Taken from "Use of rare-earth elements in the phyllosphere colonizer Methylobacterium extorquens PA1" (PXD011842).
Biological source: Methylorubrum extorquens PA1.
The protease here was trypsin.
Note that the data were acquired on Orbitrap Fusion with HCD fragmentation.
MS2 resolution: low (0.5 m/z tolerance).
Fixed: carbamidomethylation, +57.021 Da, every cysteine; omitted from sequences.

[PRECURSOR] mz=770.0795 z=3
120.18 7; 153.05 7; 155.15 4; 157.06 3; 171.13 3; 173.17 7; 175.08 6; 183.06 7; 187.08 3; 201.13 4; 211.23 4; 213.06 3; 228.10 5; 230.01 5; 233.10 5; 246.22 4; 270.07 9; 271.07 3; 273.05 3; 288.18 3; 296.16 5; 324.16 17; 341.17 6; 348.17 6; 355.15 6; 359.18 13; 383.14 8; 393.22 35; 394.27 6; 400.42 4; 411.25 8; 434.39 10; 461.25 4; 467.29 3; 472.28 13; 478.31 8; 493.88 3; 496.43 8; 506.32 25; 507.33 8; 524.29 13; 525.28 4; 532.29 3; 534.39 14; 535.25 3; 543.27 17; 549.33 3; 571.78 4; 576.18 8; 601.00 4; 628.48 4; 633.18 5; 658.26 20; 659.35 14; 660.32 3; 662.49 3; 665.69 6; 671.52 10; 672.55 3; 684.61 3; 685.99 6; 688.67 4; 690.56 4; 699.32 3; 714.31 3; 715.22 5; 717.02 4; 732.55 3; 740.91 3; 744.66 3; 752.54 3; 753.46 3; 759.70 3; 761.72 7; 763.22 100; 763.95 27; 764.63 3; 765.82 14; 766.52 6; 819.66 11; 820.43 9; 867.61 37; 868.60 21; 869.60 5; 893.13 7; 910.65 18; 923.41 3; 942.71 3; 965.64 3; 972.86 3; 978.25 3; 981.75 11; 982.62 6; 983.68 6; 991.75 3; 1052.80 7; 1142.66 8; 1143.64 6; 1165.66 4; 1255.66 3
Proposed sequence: [Gln->pyro-Glu]-QVISIFLPGDLCDPHVFVLR (confidence 0.99)
Calculated monoisotopic mass: 2307.2086 Da
Precursor error: +3.5 ppm
Explained intensity: 48%
Bond coverage: 13 of 19
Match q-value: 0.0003
Protein match: Crp/Fnr family transcriptional regulator (BK022_05920, A0A1S1P8P8)
Position in protein: 69-88
Taxon: Methylorubrum extorquens
What each peak is: 120.18 = imm(F) | 175.08 = y(1) | 211.23 = b(2) | 288.18 = y(2) | 324.16 = b(3) | 393.22 = b(4)-H2O | 411.25 = b(4) | 434.39 = y(7)^2+ | 506.32 = b(5)-H2O | 524.29 = b(5) | 525.28 = b(5) isotope | 534.39 = y(4) | 535.25 = y(4) isotope | 628.48 = y(10)^2+ | 671.52 = b(6) | 672.55 = b(6) isotope | 685.99 = y(11)^2+ | 763.22 = y(13)^2+ | 766.52 = b(7)-H2O | 819.66 = y(14)^2+ | 867.61 = y(7) | 868.60 = y(7) isotope | 893.13 = y(15)^2+ | 910.65 = a(9) | 1142.66 = y(9) | 1143.64 = y(9) isotope | 1255.66 = y(10)